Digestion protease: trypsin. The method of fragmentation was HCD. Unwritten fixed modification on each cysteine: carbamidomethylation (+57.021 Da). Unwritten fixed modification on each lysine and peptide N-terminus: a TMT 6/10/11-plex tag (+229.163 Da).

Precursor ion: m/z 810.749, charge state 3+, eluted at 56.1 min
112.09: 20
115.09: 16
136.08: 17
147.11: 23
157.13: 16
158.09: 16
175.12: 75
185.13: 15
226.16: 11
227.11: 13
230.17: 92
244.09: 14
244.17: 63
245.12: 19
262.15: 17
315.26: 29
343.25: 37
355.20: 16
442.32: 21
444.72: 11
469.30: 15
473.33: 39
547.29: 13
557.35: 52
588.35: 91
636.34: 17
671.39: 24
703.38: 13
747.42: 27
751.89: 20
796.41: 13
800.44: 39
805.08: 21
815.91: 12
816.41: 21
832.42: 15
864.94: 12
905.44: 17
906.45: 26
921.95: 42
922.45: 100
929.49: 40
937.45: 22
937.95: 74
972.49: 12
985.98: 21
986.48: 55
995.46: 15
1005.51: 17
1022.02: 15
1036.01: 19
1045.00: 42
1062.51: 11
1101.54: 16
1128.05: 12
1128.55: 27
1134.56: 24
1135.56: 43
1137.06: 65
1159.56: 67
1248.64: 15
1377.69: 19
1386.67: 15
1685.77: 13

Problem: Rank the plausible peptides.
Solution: IVDNEEVSRPTEEDQVVSR
Conf.: 99%
Could also be: none in contention

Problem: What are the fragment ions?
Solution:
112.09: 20 [imm. R-NH3]
115.09: 16 [unassigned]
136.08: 17 [unassigned]
147.11: 23 [unassigned]
157.13: 16 [unassigned]
158.09: 16 [y1-NH3]
175.12: 75 [y1]
185.13: 15 [unassigned]
226.16: 11 [unassigned]
227.11: 13 [unassigned]
230.17: 92 [intact tag]
244.09: 14 [unassigned]
244.17: 63 [unassigned]
245.12: 19 [y2-NH3]
262.15: 17 [y2]
315.26: 29 [a1]
343.25: 37 [b1]
355.20: 16 [unassigned]
442.32: 21 [b2]
444.72: 11 [unassigned]
469.30: 15 [unassigned]
473.33: 39 [unassigned]
547.29: 13 [unassigned]
557.35: 52 [b3]
588.35: 91 [y5]
636.34: 17 [b9 2+]
671.39: 24 [b4]
703.38: 13 [y6]
747.42: 27 [unassigned]
751.89: 20 [unassigned]
796.41: 13 [unassigned]
800.44: 39 [b5]
805.08: 21 [precursor-NH3 3+]
815.91: 12 [y14 2+]
816.41: 21 [y14 2+ isotope]
832.42: 15 [y7]
864.94: 12 [unassigned]
905.44: 17 [unassigned]
906.45: 26 [unassigned]
921.95: 42 [b14 2+]
922.45: 100 [unassigned]
929.49: 40 [b6]
937.45: 22 [y16 2+]
937.95: 74 [unassigned]
972.49: 12 [unassigned]
985.98: 21 [b15 2+]
986.48: 55 [unassigned]
995.46: 15 [unassigned]
1005.51: 17 [unassigned]
1022.02: 15 [unassigned]
1036.01: 19 [unassigned]
1045.00: 42 [unassigned]
1062.51: 11 [y9]
1101.54: 16 [unassigned]
1128.05: 12 [unassigned]
1128.55: 27 [unassigned]
1134.56: 24 [unassigned]
1135.56: 43 [unassigned]
1137.06: 65 [unassigned]
1159.56: 67 [y10]
1248.64: 15 [unassigned]
1377.69: 19 [unassigned]
1386.67: 15 [unassigned]
1685.77: 13 [unassigned]

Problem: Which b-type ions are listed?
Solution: b1, b2, b3, b4, b5, b6, b9, b14 and b15.

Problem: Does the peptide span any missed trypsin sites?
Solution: The peptide contains none.